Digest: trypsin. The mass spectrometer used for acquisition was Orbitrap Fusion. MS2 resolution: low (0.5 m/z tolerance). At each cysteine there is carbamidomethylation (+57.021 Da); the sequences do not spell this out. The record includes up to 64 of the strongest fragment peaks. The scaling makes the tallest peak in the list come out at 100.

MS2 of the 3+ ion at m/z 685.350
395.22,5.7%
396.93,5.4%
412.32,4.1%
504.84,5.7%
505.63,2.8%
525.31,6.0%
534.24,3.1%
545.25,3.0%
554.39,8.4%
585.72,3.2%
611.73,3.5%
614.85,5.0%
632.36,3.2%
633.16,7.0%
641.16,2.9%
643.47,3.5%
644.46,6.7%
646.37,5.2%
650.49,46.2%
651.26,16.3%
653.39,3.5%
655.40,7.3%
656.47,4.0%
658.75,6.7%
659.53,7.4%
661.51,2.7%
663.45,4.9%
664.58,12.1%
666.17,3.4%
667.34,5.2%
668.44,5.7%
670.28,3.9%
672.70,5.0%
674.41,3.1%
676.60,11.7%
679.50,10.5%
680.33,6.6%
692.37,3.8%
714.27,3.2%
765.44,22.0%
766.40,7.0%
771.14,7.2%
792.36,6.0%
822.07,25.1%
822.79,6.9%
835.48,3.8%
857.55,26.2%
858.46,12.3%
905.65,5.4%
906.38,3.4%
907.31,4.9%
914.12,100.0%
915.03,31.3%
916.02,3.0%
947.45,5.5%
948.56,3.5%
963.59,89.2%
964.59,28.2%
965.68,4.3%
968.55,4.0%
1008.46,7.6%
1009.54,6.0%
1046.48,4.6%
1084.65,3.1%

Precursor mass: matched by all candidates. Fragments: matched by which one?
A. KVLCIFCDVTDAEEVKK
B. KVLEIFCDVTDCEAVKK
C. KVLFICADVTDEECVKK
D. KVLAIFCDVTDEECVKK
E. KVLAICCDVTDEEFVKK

Option D, KVLAIFCDVTDEECVKK. Count of matched b and y ions: 6 for A, 4 for B, 14 for C, 19 for D and 8 for E.

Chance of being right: 99%
Assignments:
b4: 412.32
b5: 525.31
y4: 534.24
y9²⁺: 554.39
y5: 663.45
parent-H2O³⁺: 679.50
y12²⁺: 765.44
y6: 792.36
y13²⁺: 822.07
y14²⁺: 857.55
y7: 907.31
y15²⁺: 914.12
b8: 947.45
b8+i: 948.56
y16²⁺: 963.59
y8: 1008.46
y8+i: 1009.54
b9: 1046.48